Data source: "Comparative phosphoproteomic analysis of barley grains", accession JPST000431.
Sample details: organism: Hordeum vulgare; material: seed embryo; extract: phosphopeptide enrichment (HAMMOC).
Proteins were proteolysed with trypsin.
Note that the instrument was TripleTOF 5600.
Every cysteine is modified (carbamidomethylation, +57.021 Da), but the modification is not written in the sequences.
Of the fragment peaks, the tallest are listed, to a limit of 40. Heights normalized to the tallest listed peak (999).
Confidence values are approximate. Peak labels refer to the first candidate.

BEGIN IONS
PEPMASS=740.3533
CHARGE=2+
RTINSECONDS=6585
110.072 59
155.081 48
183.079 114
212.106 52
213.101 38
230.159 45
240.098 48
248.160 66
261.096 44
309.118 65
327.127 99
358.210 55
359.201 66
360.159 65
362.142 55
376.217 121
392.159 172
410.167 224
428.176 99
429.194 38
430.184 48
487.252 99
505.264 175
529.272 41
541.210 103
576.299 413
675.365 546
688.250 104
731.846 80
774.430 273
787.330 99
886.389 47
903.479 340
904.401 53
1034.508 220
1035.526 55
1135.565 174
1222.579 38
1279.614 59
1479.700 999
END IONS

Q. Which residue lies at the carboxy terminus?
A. Lysine, written K.

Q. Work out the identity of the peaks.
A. 248.160 (y2 +TK); 376.217 (y3 +Q); 505.264 (y4 +E); 576.299 (y5 +A); 675.365 (y6 +V); 774.430 (y7 +V); 903.479 (y8 +E); 1034.508 (y9 +M); 1135.565 (y10 +T); 1222.579 (y11 +S); 1279.614 (y12 +G); 904.401 (b9); 358.210 (y3-H2O); 487.252 (y4-H2O); 183.079 (b2-H2O); 240.098 (b3-H2O); 327.127 (b4-H2O); 428.176 (b5-H2O); 688.250 (b7-H2O); 787.330 (b8-H2O); 886.389 (b9-H2O); 731.846 (precursor-NH3(2+)); 1479.700 (precursor); 360.159 (internal MEV)

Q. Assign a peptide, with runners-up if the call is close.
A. EAGSTMEVVAEQTK [0.99]